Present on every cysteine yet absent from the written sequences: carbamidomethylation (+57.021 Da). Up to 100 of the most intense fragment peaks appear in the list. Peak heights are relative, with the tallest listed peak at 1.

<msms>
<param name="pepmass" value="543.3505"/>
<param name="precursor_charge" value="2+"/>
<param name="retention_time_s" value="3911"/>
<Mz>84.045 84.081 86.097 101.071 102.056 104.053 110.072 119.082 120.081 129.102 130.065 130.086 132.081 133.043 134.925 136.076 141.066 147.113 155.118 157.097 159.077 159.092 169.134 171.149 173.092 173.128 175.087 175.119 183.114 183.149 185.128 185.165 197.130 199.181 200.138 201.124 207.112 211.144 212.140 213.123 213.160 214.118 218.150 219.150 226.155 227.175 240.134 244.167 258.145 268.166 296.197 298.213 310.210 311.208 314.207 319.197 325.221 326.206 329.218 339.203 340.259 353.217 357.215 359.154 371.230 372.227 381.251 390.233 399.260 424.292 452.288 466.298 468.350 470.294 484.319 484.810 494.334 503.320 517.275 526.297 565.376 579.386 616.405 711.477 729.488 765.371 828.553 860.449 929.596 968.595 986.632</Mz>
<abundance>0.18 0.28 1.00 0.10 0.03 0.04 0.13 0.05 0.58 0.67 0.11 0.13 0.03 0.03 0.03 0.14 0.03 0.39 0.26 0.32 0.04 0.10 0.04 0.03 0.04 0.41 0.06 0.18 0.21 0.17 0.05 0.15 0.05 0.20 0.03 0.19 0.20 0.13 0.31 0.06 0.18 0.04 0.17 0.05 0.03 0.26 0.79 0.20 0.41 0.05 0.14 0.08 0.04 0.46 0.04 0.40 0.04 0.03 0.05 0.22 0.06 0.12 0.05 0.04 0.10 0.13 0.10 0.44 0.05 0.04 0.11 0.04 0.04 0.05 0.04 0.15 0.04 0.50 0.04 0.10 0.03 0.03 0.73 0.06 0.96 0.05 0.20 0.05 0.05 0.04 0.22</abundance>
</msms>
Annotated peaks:
147.113 y1+
218.150 y2+
319.197 y3+
390.233 y4+
503.320 y5+
616.405 y6+
729.488 y7+
828.553 y8+
929.596 y9+
986.632 y10+
157.097 b2+
258.145 b3+
357.215 b4+
470.294 b5+
130.086 y1-NH3+
200.138 y2-H2O+
201.124 y2-NH3+
372.227 y4-H2O+
711.477 y7-H2O+
484.810 y10-H2O++
240.134 b3-H2O+
339.203 b4-H2O+
452.288 b5-H2O+
565.376 b6-H2O+
129.102 a2+
329.218 a4+
141.066 int GT-H2O
159.077 int GT
173.092 int AT
185.128 int LA
185.165 int VL-CO
199.181 int LL-CO
213.160 int VL
227.175 int LL
296.197 int TVL-H2O
298.213 int LLA
314.207 int TVL
340.259 int LLL
371.230 int GTVL
399.260 int LLAT
84.081 immonium K-NH3
86.097 immonium L/I
Peptide: VGTVLLLATAK
Chance of being right: 0.99
Modified residues: none
Chemical formula: C50H92N12O14
Calculated mass: 1084.6856 Da
Precursor mass error: +0.8 ppm
Intensity explained: 65%
Bonds covered: 10 of 10
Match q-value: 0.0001
Neutral mass: 1084.686 Da
Order not shown by the fragments: none

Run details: Origin (species): Dreissena polymorpha. Protease: trypsin. The spectra were recorded on Q Exactive HF.